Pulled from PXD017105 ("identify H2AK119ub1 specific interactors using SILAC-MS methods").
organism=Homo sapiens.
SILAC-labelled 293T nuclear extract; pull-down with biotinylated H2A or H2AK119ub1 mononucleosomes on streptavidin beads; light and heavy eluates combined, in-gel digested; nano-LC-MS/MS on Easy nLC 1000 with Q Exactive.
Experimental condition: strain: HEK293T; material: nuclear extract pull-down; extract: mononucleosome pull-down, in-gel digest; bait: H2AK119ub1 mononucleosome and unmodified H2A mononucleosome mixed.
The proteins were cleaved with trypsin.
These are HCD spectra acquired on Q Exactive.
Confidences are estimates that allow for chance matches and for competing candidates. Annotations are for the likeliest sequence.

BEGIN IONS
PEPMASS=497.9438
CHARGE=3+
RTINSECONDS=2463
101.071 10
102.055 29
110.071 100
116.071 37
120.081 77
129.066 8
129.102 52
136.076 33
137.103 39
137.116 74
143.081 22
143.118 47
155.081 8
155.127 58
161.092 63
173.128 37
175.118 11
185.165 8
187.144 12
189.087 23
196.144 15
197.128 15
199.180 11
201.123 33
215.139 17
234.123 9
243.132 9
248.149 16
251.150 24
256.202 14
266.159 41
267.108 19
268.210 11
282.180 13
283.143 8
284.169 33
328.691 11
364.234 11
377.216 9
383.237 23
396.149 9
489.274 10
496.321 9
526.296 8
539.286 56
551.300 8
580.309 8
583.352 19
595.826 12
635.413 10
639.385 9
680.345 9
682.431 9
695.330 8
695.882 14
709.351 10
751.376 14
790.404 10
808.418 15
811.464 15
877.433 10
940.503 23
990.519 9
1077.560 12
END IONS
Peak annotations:
* 155.127 = y1
* 284.169 = y2
* 383.237 = y3
* 496.321 = y4
* 583.352 = y5
* 811.464 = y7
* 940.503 = y8
* 1077.560 = y9
* 539.286 = y9++
* 595.826 = y10++
* 695.882 = y12++
* 189.087 = b2
* 137.116 = y1-H2O
* 266.159 = y2-H2O
* 161.092 = a2
* 364.234 = internal LLH
* 396.149 = internal HEE
* 102.055 = imm. E
* 110.071 = imm. H
Call: TSLLHEEVSLVEK(+8) 99%
Modifications: a heavy SILAC label on K13
Calculated monoisotopic mass: 1490.8072 Da
Intensity explained: 44%
Backbone bonds with an ion: 11 of 12
Source protein: TATA box-binding protein-associated factor RNA polymerase I subunit B (TAF1B, Q53T94)
Taxon: Homo sapiens
Neutral mass: 1490.810 Da